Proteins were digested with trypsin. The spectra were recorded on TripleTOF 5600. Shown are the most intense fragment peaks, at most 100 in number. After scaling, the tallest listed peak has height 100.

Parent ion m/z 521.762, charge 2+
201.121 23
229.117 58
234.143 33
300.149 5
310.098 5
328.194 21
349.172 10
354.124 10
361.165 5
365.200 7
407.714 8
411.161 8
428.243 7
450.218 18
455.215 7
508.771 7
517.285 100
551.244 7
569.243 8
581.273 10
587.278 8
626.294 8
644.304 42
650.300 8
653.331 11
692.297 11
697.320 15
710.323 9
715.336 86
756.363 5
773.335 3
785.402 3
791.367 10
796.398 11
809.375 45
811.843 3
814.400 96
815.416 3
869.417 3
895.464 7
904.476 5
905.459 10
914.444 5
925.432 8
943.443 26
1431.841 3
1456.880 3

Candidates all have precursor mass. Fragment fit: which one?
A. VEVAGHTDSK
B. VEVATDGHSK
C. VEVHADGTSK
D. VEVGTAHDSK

A; VEVAGHTDSK.

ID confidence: near certain
Peak annotations:
mz,ion
201.121,a_2
229.117,b_2
234.143,y_2
349.172,y_3
411.161,int GHTD
450.218,y_4
587.278,y_5
626.294,y_6-H2O
644.304,y_6
697.320,y_7-H2O
715.336,y_7
791.367,b_8-H2O
796.398,y_8-H2O
809.375,b_8
814.400,y_8
925.432,y_9-H2O
943.443,y_9